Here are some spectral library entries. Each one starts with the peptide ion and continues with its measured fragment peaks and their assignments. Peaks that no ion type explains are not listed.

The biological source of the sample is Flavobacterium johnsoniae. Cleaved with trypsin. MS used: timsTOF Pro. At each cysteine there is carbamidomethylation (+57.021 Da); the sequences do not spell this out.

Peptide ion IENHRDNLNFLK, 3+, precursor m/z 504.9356
- Mz 260.19 Int 61 = y2
- Mz 487.75 Int 70 = b8-H2O(2+)
- Mz 494.23 Int 133 = b4
- Mz 496.75 Int 92 = b8(2+)
- Mz 510.28 Int 212 = y8(2+)
- Mz 544.76 Int 78 = b9-H2O(2+)
- Mz 553.77 Int 168 = b9(2+)
- Mz 578.81 Int 156 = y9(2+)
- Mz 618.80 Int 109 = b10-NH3(2+)
- Mz 627.31 Int 222 = b10(2+)
- Mz 650.34 Int 32 = b5
- Mz 1106.52 Int 324 = b9
- Mz 1253.61 Int 467 = b10
- Mz 1270.66 Int 638 = y10
- Mz 1399.71 Int 999 = y11
- Mz 1512.79 Int 201 = precursor
Confidence in the match: 99%

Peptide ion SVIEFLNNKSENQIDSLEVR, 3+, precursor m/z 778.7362
- Mz 300.19 Int 105 = b3
- Mz 411.22 Int 41 = b4-H2O
- Mz 429.23 Int 189 = b4
- Mz 471.25 Int 40 = y8-H2O(2+)
- Mz 516.32 Int 32 = y4
- Mz 528.77 Int 36 = y9-NH3(2+)
- Mz 576.30 Int 250 = b5
- Mz 603.34 Int 162 = y5
- Mz 645.33 Int 72 = y11(2+)
- Mz 689.38 Int 120 = b6
- Mz 716.71 Int 126 = y18(3+)
- Mz 743.86 Int 63 = b13-NH3(2+)
- Mz 752.38 Int 61 = b13(2+)
- Mz 803.42 Int 50 = b7
- Mz 808.92 Int 67 = b14(2+)
- Mz 814.39 Int 53 = y14-H2O(2+)
- Mz 831.46 Int 267 = y7
- Mz 879.95 Int 164 = y15(2+)
- Mz 909.93 Int 52 = b16(2+)
- Mz 944.47 Int 107 = y16-H2O(2+)
- Mz 1009.50 Int 187 = y17-NH3(2+)
- Mz 1503.75 Int 124 = b13
- Mz 1531.77 Int 223 = y13
- Mz 1599.80 Int 90 = b14-NH3
- Mz 1645.81 Int 396 = y14
- Mz 1758.89 Int 397 = y15
- Mz 1905.97 Int 866 = y16
- Mz 2035.01 Int 999 = y17
- Mz 2148.09 Int 826 = y18
- Mz 2229.12 Int 59 = y19-H2O
Confidence in the match: 99%